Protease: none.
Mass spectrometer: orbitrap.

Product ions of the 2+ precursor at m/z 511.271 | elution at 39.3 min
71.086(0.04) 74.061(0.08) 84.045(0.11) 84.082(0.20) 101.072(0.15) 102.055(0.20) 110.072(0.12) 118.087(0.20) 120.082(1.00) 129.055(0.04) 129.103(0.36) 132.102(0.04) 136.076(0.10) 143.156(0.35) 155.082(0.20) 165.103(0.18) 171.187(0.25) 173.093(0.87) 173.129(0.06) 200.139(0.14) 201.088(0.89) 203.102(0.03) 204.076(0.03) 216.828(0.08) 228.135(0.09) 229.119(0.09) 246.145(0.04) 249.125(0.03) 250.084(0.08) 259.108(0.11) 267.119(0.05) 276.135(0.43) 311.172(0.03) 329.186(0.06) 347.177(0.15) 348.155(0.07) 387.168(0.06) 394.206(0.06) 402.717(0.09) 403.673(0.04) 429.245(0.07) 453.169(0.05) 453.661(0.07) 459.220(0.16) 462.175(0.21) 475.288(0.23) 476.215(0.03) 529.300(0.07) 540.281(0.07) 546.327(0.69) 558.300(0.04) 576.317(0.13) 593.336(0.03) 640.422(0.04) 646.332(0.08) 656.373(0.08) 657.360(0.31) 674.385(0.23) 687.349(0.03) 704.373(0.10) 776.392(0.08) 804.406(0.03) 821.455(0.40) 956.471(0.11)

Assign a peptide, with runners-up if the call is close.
{"AEFQAKTQV": "confident, 99%"}

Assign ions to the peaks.
118.087 (y1); 246.145 (y2); 475.288 (y4); 546.327 (y5); 674.385 (y6); 821.455 (y7); 201.088 (b2); 348.155 (b3); 476.215 (b4); 776.392 (b7); 228.135 (y2-18); 229.119 (y2-17); 329.186 (y3-18); 529.300 (y5-17); 656.373 (y6-18); 657.360 (y6-17); 402.717 (y7-17^2); 173.093 (a2); 200.139 (int. AK); 276.135 (int. FQ); 429.245 (int. QAKT); 74.061 (T immonium); 84.045 (E-18 immonium); 84.082 (K-17 immonium); 101.072 (Q immonium); 102.055 (E immonium); 120.082 (F immonium)

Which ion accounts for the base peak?
Peak at m/z 120.082, assigned F immonium: the immonium ion of phenylalanine.

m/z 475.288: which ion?
You are looking at y4 at m/z 475.288, which corresponds to the last 4 residues (KTQV), charge 1+.

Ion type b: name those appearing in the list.
b2, b3, b4 and b7.